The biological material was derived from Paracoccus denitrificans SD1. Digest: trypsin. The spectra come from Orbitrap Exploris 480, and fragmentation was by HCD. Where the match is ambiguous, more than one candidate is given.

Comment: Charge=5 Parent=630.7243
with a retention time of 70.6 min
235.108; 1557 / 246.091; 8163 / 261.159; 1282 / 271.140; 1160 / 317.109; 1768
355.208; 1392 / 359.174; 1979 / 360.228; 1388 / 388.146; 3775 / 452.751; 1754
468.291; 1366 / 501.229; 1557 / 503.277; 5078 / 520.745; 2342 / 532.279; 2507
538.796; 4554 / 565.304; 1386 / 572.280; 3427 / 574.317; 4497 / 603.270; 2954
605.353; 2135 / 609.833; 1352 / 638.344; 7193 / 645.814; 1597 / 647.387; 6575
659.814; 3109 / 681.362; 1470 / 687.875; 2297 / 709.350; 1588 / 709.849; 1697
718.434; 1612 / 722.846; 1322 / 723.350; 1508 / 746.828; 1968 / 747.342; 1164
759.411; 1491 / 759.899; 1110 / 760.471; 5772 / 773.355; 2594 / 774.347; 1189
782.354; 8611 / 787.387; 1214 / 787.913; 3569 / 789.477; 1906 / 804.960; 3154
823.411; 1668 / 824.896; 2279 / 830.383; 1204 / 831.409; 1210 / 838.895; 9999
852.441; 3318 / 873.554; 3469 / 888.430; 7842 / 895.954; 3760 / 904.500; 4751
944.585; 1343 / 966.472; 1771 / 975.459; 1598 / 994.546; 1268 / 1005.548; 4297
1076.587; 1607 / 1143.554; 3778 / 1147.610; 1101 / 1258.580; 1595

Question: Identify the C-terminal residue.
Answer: Lysine (K)

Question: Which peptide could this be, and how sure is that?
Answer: MNIPVFHDDQHGTAIVVGAAATN(deam)ALHIAHK (firm)

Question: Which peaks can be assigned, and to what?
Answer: b2 246.091, internal GAAA 271.140, y3 355.208, b3 359.174, y8^2+ 452.751, y4 468.291, y9^2+ 503.277, y10^2+ 538.796, y11-H2O^2+ 565.304, y11^2+ 574.317, y5 605.353, y12^2+ 609.833, y13^2+ 638.344, y14^2+ 687.875, y6 718.434, b13^2+ 746.828, b14-H2O^2+ 773.355, b14^2+ 782.354, y7 789.477, b15-NH3^2+ 830.383, b15^2+ 838.895, b16^2+ 888.430, y8 904.500, b18^2+ 966.472, y9 1005.548, y10 1076.587, y11 1147.610

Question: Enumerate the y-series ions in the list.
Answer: y3, y4, y5, y6, y7, y8, y9, y10, y11, y12, y13 and y14.

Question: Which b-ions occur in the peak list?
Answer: b2, b3, b13, b14, b15, b16 and b18.

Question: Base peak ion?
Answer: For m/z 838.895, the assignment is b15^2+: the first 15 residues (MNIPVFHDDQHGTAI), charge 2+.

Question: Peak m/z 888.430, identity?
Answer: The m/z 888.430 peak is b16^2+, meaning the first 16 residues (MNIPVFHDDQHGTAIV), charge 2+.